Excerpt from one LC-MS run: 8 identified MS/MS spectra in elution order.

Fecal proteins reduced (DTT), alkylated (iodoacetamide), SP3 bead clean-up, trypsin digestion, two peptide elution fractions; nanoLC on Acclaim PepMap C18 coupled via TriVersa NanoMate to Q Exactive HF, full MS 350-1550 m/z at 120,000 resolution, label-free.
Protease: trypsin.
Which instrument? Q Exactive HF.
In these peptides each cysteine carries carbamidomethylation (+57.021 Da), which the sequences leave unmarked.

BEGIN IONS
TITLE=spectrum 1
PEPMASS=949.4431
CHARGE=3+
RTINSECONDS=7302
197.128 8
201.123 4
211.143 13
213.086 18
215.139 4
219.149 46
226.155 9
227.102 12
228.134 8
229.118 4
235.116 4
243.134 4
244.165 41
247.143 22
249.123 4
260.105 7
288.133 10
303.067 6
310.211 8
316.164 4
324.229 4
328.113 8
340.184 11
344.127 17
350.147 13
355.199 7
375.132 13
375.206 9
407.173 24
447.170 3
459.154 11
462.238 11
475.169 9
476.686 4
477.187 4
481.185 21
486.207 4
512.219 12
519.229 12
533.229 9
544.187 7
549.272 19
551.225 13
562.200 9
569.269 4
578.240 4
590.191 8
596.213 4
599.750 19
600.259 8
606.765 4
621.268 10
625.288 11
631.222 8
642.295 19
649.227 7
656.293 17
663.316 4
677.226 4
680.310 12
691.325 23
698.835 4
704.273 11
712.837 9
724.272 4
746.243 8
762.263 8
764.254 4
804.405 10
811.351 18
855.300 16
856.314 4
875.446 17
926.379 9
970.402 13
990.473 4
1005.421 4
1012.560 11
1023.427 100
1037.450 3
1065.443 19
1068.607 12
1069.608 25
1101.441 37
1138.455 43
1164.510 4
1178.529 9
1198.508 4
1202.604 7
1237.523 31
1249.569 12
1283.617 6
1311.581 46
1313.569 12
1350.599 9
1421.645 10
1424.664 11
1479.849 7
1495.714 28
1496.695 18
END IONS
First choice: FVCVDPHDMPIIAIVDPDMMSSMPK picked at isotope +1
Confidence: 0.99
Calculated monoisotopic mass: 2844.3029 Da
Intensity explained: 65%
Order not shown by the fragments: F1-V2, V4-D5, P6-D8, P24-K25
Fragment annotation:
m/z 211.143: PI internal
m/z 213.086: DP internal
m/z 219.149: a2
m/z 226.155: y2-H2O
m/z 235.116: PH internal
m/z 244.165: y2
m/z 247.143: b2
m/z 260.105: VC internal
m/z 324.229: PII internal
m/z 328.113: DPD internal
m/z 344.127: DMP internal
m/z 350.147: DPH internal
m/z 375.132: CVD internal
m/z 375.206: y3
m/z 407.173: b3
m/z 459.154: DPDM internal
m/z 462.238: y4
m/z 475.169: PDMM internal
m/z 481.185: PHDM internal
m/z 512.219: y9 2+
m/z 549.272: y5
m/z 551.225: b9 2+
m/z 562.200: PDMMS internal
m/z 578.240: PHDMP internal
m/z 599.750: b10 2+
m/z 621.268: b5
m/z 649.227: PDMMSS internal
m/z 656.293: b11 2+
m/z 680.310: y6
m/z 691.325: PHDMPI internal
m/z 712.837: b12 2+
m/z 811.351: y7
m/z 926.379: y8
m/z 970.402: b8
m/z 1005.421: y9-H2O
m/z 1023.427: y9
m/z 1101.441: b9
m/z 1138.455: y10
m/z 1198.508: b10
m/z 1237.523: y11
m/z 1311.581: b11
m/z 1350.599: y12
m/z 1421.645: y13
m/z 1424.664: b12
m/z 1495.714: b13

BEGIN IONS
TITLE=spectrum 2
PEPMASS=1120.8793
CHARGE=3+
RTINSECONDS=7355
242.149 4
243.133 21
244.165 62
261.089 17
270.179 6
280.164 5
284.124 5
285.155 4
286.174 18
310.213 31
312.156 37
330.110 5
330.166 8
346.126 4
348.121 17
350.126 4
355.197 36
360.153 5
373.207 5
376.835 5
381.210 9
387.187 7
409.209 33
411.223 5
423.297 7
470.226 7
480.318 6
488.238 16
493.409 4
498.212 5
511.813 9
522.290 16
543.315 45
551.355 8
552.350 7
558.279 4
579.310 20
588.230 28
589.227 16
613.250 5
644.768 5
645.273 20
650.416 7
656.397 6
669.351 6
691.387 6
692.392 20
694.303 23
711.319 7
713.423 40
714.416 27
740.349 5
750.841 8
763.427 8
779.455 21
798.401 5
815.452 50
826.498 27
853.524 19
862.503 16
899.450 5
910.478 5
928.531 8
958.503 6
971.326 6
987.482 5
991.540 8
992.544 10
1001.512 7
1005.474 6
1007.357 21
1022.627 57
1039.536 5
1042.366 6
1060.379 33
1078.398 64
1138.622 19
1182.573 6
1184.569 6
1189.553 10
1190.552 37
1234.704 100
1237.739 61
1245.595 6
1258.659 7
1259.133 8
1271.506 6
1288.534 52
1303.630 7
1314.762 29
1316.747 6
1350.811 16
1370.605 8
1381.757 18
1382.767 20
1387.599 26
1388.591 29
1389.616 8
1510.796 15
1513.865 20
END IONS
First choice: TGDTLCDEDAPIVLESMEFPDPVIGIAVEPK picked at isotope +3
Confidence: 0.99
Calculated monoisotopic mass: 3356.6044 Da
Intensity explained: 53%
Order not shown by the fragments: T1-L5, C6-D9, P11-I12, L14-M17, P20-D21, P22-V23, A27-V28, P30-K31
Fragment annotation:
m/z 242.149: GIA internal
m/z 244.165: y2
m/z 270.179: VIG internal
m/z 284.124: DAP internal
m/z 310.213: PIV internal
m/z 312.156: DPV internal
m/z 330.110: ESM-H2O internal
m/z 330.166: DTL internal
m/z 348.121: ESM internal
m/z 355.197: y3-H2O
m/z 360.153: FPD internal
m/z 373.207: y3
m/z 387.187: GDTL internal
m/z 409.209: PDPV internal
m/z 423.297: PIVL internal
m/z 470.226: b5-H2O
m/z 480.318: PVIGI internal
m/z 488.238: b5
m/z 511.813: y10 2+
m/z 522.290: PDPVI internal
m/z 543.315: y5
m/z 551.355: PVIGIA internal
m/z 579.310: PDPVIG internal
m/z 656.397: y6
m/z 691.387: y13 2+
m/z 713.423: y7
m/z 826.498: y8
m/z 1007.357: b9
m/z 1022.627: y10
m/z 1060.379: b10-H2O
m/z 1078.398: b10
m/z 1234.704: y12
m/z 1288.534: b12
m/z 1381.757: y13
m/z 1382.767: y13 isotope
m/z 1387.599: b13
m/z 1510.796: y14

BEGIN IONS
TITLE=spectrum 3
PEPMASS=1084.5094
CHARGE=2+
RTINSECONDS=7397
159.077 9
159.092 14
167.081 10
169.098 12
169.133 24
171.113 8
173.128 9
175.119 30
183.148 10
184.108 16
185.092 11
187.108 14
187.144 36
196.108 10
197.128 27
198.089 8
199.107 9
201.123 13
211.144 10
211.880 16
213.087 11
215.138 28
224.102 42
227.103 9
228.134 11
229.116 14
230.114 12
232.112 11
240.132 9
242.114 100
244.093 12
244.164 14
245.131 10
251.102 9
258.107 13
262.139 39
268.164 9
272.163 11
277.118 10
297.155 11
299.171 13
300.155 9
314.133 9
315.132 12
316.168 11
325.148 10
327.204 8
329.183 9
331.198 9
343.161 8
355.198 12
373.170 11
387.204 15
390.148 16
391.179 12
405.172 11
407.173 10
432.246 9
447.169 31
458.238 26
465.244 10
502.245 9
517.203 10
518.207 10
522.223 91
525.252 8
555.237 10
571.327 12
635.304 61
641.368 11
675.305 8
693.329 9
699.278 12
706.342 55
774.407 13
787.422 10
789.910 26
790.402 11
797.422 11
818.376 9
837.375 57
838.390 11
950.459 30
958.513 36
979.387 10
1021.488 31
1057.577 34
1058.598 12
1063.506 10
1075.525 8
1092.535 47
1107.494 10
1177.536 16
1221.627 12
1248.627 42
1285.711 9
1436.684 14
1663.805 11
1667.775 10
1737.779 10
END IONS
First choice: GTTLGADDGMGVAAIMAIMEDK picked at isotope +1
Confidence: 0.99
Calculated monoisotopic mass: 2166.0007 Da
Intensity explained: 39%
Order not shown by the fragments: G1-T2, T3-G5, A6-D8, G9-M10, G11-V12, D21-K22
Fragment annotation:
m/z 159.077: b2
m/z 228.134: GVA internal
m/z 242.114: b3-H2O
m/z 244.093: GAD internal
m/z 262.139: y2
m/z 299.171: GVAA internal
m/z 316.168: AIM internal
m/z 355.198: b4-H2O
m/z 373.170: y3-H2O
m/z 387.204: AAIM internal
m/z 391.179: y3
m/z 522.223: y4
m/z 635.304: y5
m/z 706.342: y6
m/z 837.375: y7
m/z 950.459: y8
m/z 1021.488: y9
m/z 1075.525: y10-NH3
m/z 1092.535: y10
m/z 1248.627: y12
m/z 1436.684: y14
m/z 1737.779: y17

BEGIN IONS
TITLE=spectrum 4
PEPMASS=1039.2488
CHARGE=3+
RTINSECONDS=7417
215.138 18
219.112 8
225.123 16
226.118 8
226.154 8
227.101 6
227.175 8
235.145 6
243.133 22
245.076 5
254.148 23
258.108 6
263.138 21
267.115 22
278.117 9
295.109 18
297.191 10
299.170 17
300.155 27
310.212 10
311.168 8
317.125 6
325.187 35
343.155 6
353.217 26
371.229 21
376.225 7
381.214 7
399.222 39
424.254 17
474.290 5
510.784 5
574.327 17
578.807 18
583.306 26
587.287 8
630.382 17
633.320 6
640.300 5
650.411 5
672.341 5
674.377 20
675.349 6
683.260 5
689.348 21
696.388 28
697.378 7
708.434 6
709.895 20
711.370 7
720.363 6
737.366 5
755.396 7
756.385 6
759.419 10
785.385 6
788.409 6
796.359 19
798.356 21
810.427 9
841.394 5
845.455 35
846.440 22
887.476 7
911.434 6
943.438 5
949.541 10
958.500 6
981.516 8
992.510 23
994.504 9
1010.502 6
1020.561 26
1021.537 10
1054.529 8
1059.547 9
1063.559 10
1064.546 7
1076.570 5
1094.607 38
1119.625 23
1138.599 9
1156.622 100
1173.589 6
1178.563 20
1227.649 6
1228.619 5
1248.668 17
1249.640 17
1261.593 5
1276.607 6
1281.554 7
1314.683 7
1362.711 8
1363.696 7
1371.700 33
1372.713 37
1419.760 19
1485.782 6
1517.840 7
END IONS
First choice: ELGVPLVTGDIPGVAVIIGSAPTAQEGVDLVK picked at isotope +1
Confidence: 0.99
Calculated monoisotopic mass: 3113.7224 Da
Intensity explained: 44%
Order not shown by the fragments: E1-L2, P5-V7, T8-D10, P12-G13, V14-V16, G27-V28, D29-K32
Fragment annotation:
m/z 215.138: a2
m/z 225.123: b2-H2O
m/z 243.133: b2
m/z 254.148: GVP internal
m/z 300.155: b3
m/z 310.212: VPL internal
m/z 325.187: PGVA internal
m/z 371.229: a4
m/z 381.214: b4-H2O
m/z 399.222: b4
m/z 424.254: PGVAV internal
m/z 474.290: y4
m/z 578.807: y11 2+
m/z 583.306: PLVTGD internal
m/z 630.382: y6
m/z 708.434: b7
m/z 759.419: y7
m/z 887.476: y8
m/z 958.500: y9
m/z 981.516: b10
m/z 1059.547: y10
m/z 1094.607: b11
m/z 1138.599: y11-H2O
m/z 1156.622: y11
m/z 1227.649: y12
m/z 1248.668: b13
m/z 1314.683: y13
m/z 1371.700: y14
m/z 1372.713: y14 isotope
m/z 1517.840: b16

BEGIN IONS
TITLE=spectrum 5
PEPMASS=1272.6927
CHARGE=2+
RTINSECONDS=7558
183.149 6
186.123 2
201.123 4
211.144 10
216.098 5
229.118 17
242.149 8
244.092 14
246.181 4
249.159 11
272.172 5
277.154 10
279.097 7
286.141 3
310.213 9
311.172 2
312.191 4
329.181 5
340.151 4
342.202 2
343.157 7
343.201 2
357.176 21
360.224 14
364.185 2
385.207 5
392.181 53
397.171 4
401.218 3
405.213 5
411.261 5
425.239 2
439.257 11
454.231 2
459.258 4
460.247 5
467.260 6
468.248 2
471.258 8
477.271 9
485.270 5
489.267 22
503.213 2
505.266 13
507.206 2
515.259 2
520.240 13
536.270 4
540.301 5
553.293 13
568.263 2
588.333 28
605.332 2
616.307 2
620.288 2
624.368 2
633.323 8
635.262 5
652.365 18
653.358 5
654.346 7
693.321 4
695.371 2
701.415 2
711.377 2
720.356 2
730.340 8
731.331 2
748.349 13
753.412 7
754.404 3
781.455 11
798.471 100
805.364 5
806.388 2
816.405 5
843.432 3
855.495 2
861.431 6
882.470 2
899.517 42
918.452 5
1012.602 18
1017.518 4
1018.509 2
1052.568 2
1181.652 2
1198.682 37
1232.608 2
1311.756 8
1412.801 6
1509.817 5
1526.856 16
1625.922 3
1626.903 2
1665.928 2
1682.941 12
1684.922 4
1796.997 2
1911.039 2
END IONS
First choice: LDYLQDLGVNTIWITPIVENVK picked at isotope +1
Confidence: 0.99
Calculated monoisotopic mass: 2542.3683 Da
Intensity explained: 82%
Order not shown by the fragments: L1-D2, V21-K22
Fragment annotation:
m/z 183.149: PI-CO internal
m/z 201.123: a2
m/z 211.144: PI internal
m/z 216.098: NT internal
m/z 229.118: b2
m/z 242.149: LQ internal
m/z 244.092: QD internal
m/z 246.181: y2
m/z 249.159: YL-CO internal
m/z 277.154: YL internal
m/z 279.097: DY internal
m/z 286.141: DLG internal
m/z 310.213: PIV internal
m/z 311.172: NTI-H2O internal
m/z 312.191: ITP internal
m/z 329.181: NTI internal
m/z 342.202: IVE internal
m/z 343.201: y3-NH3
m/z 357.176: LQD internal
m/z 360.224: y3
m/z 364.185: a3
m/z 385.207: DLGV internal
m/z 392.181: b3
m/z 401.218: TIW internal
m/z 405.213: YLQ internal
m/z 411.261: TPIV internal
m/z 439.257: PIVE internal
m/z 471.258: y4-H2O
m/z 477.271: a4
m/z 489.267: y4
m/z 505.266: b4
m/z 515.259: NTIW internal
m/z 520.240: DYLQ internal
m/z 553.293: PIVEN internal
m/z 588.333: y5
m/z 605.332: a5
m/z 633.323: b5
m/z 652.365: PIVENV internal
m/z 701.415: y6
m/z 720.356: a6
m/z 730.340: b6-H2O
m/z 731.331: b6-NH3
m/z 748.349: b6
m/z 798.471: y7
m/z 843.432: b7-H2O
m/z 861.431: b7
m/z 899.517: y8
m/z 918.452: b8
m/z 1012.602: y9
m/z 1017.518: b9
m/z 1181.652: y10-NH3
m/z 1198.682: y10
m/z 1232.608: b11
m/z 1311.756: y11
m/z 1412.801: y12
m/z 1509.817: y13-NH3
m/z 1526.856: y13
m/z 1625.922: y14
m/z 1665.928: y15-NH3
m/z 1682.941: y15
m/z 1911.039: y17

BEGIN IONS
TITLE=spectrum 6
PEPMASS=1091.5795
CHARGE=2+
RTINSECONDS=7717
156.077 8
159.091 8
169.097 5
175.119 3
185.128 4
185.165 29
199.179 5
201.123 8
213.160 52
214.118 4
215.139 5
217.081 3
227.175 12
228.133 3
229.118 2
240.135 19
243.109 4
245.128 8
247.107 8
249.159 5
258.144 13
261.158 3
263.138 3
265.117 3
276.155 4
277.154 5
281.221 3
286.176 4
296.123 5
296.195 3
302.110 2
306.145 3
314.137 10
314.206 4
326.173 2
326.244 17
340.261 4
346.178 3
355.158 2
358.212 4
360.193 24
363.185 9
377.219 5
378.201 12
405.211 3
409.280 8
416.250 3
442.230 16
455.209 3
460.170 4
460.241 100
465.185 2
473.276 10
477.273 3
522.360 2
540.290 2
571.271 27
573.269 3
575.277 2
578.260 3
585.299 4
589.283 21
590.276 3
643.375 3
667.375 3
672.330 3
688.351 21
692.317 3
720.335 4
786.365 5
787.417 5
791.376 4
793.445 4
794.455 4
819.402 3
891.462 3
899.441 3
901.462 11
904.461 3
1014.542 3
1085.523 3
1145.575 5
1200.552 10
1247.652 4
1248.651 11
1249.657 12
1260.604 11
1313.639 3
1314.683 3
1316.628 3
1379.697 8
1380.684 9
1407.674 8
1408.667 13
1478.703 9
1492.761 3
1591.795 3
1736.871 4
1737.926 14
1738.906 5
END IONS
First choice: VILYTLAFDMLNVVEPSEK picked at isotope +1
Confidence: 0.99
Calculated monoisotopic mass: 2180.1439 Da
Intensity explained: 63%
Order not shown by the fragments: V1-I2, Y4-T5, E18-K19
Fragment annotation:
m/z 185.128: LA internal
m/z 185.165: a2
m/z 199.179: IL-CO internal
m/z 201.123: VE-CO internal
m/z 213.160: b2
m/z 214.118: NV internal
m/z 215.139: TL internal
m/z 217.081: SE internal
m/z 227.175: IL internal
m/z 228.133: LN internal
m/z 229.118: VE internal
m/z 247.107: YT-H2O internal
m/z 249.159: LY-CO internal
m/z 258.144: y2-H2O
m/z 265.117: YT internal
m/z 276.155: y2
m/z 277.154: LY internal
m/z 286.176: TLA internal
m/z 296.123: EPS-H2O internal
m/z 314.137: EPS internal
m/z 326.173: VEP internal
m/z 326.244: b3
m/z 360.193: LYT-H2O internal
m/z 363.185: y3
m/z 378.201: LYT internal
m/z 442.230: y4-H2O
m/z 460.241: y4
m/z 571.271: y5-H2O
m/z 589.283: y5
m/z 688.351: y6
m/z 787.417: y7
m/z 901.462: y8
m/z 1014.542: y9
m/z 1145.575: y10
m/z 1260.604: y11
m/z 1407.674: y12
m/z 1408.667: y12 isotope
m/z 1478.703: y13
m/z 1591.795: y14

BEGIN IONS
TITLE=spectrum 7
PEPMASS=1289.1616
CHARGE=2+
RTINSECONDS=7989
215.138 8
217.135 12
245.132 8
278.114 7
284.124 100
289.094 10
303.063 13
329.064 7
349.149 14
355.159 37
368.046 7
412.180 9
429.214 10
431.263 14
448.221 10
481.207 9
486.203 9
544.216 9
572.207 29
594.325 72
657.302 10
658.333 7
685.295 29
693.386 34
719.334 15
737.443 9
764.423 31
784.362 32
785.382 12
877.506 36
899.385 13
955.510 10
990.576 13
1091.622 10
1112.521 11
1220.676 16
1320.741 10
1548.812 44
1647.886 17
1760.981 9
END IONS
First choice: MLPADAGCIVDNVETIIAVYNAVK picked at isotope +1
Confidence: 0.90
Calculated monoisotopic mass: 2575.3026 Da
Intensity explained: 68%
Order not shown by the fragments: M1-L2, P3-C8, D11-V13, N21-K24
Fragment annotation:
m/z 217.135: a2
m/z 245.132: b2
m/z 284.124: PAD internal
m/z 289.094: AGC internal
m/z 349.149: YNA internal
m/z 355.159: PADA internal
m/z 412.180: PADAG internal
m/z 431.263: y4
m/z 572.207: PADAGC internal
m/z 594.325: y5
m/z 693.386: y6
m/z 764.423: y7
m/z 877.506: y8
m/z 990.576: y9
m/z 1091.622: y10
m/z 1220.676: y11
m/z 1548.812: y14
m/z 1647.886: y15
m/z 1760.981: y16

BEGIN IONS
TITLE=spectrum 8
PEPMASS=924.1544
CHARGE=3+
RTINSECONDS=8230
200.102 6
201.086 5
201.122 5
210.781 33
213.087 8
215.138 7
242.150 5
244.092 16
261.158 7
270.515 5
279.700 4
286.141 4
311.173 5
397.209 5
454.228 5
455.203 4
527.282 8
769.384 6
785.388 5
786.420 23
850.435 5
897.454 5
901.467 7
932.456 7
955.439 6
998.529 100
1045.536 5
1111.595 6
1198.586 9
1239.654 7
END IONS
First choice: ALDQVLEQTAEIFAQIPDELLQQR picked at isotope +2
Confidence: 0.90
Calculated monoisotopic mass: 2767.4392 Da
Intensity explained: 61%
Order not shown by the fragments: A1-V5, L6-Q8, I12-A14, I16-P17, D18-R24
Fragment annotation:
m/z 200.102: AQ internal
m/z 201.086: AE internal
m/z 213.087: PD internal
m/z 242.150: QI internal
m/z 244.092: DQ internal
m/z 261.158: IF internal
m/z 454.228: QIPD internal
m/z 527.282: b5
m/z 850.435: y14 2+
m/z 897.454: b8
m/z 901.467: y7
m/z 998.529: b9
m/z 1111.595: y9
m/z 1198.586: b11
m/z 1239.654: y10